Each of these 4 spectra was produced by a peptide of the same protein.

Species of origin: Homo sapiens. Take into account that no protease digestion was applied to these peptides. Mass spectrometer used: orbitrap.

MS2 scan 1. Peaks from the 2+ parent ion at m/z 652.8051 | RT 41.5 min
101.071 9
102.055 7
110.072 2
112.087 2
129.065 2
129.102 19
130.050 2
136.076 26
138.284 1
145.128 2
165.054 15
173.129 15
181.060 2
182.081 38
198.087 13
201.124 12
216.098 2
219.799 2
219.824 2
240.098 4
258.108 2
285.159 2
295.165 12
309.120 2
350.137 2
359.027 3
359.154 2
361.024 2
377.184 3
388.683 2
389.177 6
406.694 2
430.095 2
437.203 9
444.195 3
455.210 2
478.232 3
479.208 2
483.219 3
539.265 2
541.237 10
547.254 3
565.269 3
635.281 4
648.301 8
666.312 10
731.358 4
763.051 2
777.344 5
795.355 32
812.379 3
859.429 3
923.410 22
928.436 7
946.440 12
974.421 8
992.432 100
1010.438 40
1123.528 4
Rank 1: KTM(ox)TSTEQSLY (confidence 0.99)
Ion assignments: 101.07 (immonium Q); 102.06 (immonium E); 136.08 (immonium Y); 173.13 (SL-CO internal); 182.08 (y(1)); 198.09 (QS-H2O internal); 201.12 (SL internal); 216.10 (QS internal); 240.10 (EQ-H2O internal); 258.11 (EQ internal); 295.17 (y(2)); 350.14 (TM(ox)T internal); 359.15 (TEQ internal); 377.18 (b(3)); 389.18 (b(7)-H2O++); 478.23 (b(4)); 547.25 (b(5)-H2O); 565.27 (b(5)); 648.30 (b(6)-H2O); 666.31 (b(6)); 731.36 (b(7)-CH4SO); 777.34 (b(7)-H2O); 795.36 (b(7)); 923.41 (b(8)); 946.44 (b(9)-CH4SO); 992.43 (b(9)-H2O); 1010.44 (b(9)); 1123.53 (b(10))

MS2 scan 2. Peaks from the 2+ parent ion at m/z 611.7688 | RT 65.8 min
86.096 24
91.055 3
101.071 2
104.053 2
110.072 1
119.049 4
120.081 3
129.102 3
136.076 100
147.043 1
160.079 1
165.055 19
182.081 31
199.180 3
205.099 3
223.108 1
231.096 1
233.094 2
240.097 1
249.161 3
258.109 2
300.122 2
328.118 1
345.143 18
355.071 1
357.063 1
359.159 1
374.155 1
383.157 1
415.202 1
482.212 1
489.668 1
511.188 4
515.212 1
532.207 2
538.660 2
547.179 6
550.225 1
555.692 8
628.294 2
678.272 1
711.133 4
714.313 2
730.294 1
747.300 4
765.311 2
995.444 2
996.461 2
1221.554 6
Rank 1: MTSTEQSLYY (confidence 0.99)
Ion assignments: 86.10 (immonium L/I); 101.07 (immonium Q); 104.05 (immonium M); 136.08 (immonium Y); 182.08 (y(1)); 205.10 (a(2)); 231.10 (TE internal); 233.09 (b(2)); 240.10 (EQ-H2O internal); 258.11 (EQ internal); 345.14 (y(2)); 532.21 (b(5)-H2O); 550.23 (b(5)); 678.27 (b(6)); 747.30 (b(7)-H2O); 765.31 (b(7))

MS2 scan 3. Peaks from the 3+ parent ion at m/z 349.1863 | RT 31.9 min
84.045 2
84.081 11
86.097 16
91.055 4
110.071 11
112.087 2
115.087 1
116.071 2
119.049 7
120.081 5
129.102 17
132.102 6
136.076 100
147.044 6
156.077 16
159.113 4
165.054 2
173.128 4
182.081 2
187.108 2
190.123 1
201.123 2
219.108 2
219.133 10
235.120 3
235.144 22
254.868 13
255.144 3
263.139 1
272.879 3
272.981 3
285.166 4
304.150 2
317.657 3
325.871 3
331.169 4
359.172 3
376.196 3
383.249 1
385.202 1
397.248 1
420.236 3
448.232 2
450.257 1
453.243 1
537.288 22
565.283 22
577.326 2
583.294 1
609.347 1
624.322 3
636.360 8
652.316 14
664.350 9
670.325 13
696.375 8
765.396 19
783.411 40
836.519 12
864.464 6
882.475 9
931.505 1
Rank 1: YVSSRPHSL (confidence 0.99)
Ion assignments: 86.10 (immonium L/I); 110.07 (immonium H); 112.09 (immonium R-NH3); 132.10 (y(1)); 136.08 (immonium Y); 159.11 (VS-CO internal); 187.11 (VS internal); 201.12 (y(2)-H2O); 219.13 (y(2)); 235.12 (PH internal); 235.14 (a(2)); 263.14 (b(2)); 331.17 (SSR internal); 453.24 (y(4)); 609.35 (y(5)); 696.38 (y(6)); 765.40 (y(7)-H2O); 783.41 (y(7)); 864.46 (y(8)-H2O); 882.48 (y(8))

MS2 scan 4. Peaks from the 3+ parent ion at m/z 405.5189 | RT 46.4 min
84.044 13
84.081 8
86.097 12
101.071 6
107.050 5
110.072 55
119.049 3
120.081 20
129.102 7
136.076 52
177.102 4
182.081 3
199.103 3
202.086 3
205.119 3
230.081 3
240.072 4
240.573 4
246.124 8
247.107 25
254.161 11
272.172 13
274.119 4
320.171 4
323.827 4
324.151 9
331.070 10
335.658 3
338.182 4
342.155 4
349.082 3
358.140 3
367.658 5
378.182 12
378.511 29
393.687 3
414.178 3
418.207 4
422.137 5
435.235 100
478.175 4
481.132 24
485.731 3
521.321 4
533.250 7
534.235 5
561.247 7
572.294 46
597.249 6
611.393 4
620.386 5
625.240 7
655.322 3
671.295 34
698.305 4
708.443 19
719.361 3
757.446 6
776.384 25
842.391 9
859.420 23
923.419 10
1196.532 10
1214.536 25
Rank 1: QYM(ox)GFHPRY (confidence 0.99)
Ion assignments: 84.04 (immonium Q-NH3); 101.07 (a(1)); 110.07 (immonium H); 120.08 (immonium F); 136.08 (immonium Y); 182.08 (y(1)); 254.16 (PR internal); 274.12 (b(2)-H2O); 320.17 (y(2)-H2O); 338.18 (y(2)); 342.16 (GFH internal); 418.21 (y(3)-NH3); 422.14 (b(3)-NH3); 435.24 (y(3)); 478.18 (b(4)-H2O); 572.29 (y(4)); 625.24 (b(5)-H2O); 719.36 (y(5)); 776.38 (y(6)); 859.42 (y(7)-CH4SO); 923.42 (y(7)); 1214.54 (prec)

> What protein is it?
Protein GREB1 (GREB1, Q4ZG55).